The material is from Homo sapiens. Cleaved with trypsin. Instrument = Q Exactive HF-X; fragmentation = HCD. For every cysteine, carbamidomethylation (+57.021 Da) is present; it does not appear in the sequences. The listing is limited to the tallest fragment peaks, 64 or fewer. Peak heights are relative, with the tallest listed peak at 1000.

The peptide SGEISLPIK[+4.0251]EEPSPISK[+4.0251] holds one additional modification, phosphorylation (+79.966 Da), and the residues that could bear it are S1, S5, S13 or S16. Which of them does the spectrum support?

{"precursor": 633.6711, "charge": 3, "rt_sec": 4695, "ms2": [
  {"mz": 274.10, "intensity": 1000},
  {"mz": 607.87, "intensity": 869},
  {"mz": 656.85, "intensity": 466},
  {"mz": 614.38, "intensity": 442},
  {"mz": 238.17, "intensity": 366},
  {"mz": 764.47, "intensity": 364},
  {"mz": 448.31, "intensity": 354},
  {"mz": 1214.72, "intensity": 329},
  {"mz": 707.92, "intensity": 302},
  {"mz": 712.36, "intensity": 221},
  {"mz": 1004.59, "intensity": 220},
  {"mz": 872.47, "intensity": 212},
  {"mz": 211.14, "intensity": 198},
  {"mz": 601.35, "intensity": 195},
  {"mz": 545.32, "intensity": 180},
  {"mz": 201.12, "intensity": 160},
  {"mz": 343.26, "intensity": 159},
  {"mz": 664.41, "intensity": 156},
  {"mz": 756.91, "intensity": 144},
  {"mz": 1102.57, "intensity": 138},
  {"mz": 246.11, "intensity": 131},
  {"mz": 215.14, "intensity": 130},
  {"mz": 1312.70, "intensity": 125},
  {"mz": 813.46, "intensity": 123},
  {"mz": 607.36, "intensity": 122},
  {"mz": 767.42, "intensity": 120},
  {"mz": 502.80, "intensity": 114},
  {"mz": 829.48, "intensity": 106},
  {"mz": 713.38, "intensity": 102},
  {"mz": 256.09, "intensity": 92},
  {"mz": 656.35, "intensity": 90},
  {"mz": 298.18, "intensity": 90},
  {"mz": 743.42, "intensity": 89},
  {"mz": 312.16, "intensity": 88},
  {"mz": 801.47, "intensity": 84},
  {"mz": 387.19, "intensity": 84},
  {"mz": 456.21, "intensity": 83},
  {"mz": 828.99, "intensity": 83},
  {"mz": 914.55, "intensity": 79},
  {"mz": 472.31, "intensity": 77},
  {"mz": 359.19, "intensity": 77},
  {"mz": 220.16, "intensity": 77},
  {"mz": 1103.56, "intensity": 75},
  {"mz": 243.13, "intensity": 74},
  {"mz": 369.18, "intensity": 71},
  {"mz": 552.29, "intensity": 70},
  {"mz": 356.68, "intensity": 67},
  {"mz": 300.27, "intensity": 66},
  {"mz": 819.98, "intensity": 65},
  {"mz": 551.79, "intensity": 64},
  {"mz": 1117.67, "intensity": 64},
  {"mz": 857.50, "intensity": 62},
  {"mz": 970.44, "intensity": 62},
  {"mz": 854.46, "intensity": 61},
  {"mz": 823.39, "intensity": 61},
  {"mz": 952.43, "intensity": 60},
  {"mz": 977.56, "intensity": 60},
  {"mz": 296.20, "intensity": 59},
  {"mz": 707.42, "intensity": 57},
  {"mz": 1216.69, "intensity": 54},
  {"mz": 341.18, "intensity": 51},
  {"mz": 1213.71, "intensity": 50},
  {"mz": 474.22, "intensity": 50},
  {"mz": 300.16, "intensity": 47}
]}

Position of the modification: S13. Written out: SGEISLPIK[+4.0251]EEPS[+79.9663]PISK[+4.0251]. S13 fits y2 at 238.17 and y4 at 448.31; the alternative, S16, fails to. Modification at S13 explains y11²⁺ at 656.85, y6 at 712.36 and y9 at 1102.57; modification at S5 does not. It is S13, and not S1, that fits b3 at 274.10, y11²⁺ at 656.85 and y6 at 712.36.

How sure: high, 99%
Peaks accounted for: 274.10 = b3, 607.87 = y11-H3PO4²⁺, 656.85 = y11²⁺, 614.38 = y6-H3PO4, 238.17 = y2, 764.47 = y14-H3PO4²⁺, 448.31 = y4, 1214.72 = y11-H3PO4, 707.92 = y13-H3PO4²⁺, 712.36 = y6, 1004.59 = y9-H3PO4, 872.47 = y8-H3PO4, 211.14 = int LP, 601.35 = int PIK[+4.0251]EE, 201.12 = int IS, 343.26 = int PIK[+4.0251], 664.41 = y12-H3PO4²⁺, 756.91 = y13²⁺, 1102.57 = y9, 246.11 = a3, 215.14 = int EI-CO, 1312.70 = y11, 813.46 = y14²⁺, 502.80 = y9-H3PO4²⁺, 829.48 = y15-H3PO4²⁺ iso1, 256.09 = b3-H2O, 298.18 = int SLP, 743.42 = y7-H3PO4, 387.19 = b4, 456.21 = b5-H2O, 828.99 = y15-H3PO4²⁺, 359.19 = a4, 220.16 = y2-H2O, 243.13 = int EI, 369.18 = b4-H2O, 552.29 = y9²⁺ iso1, 356.68 = y6²⁺, 551.79 = y9²⁺, 1117.67 = y10-H3PO4, 857.50 = y16-H3PO4²⁺, 970.44 = y8, 823.39 = y7-H2O, 952.43 = y8-H2O, 474.22 = b5, 300.16 = int GEI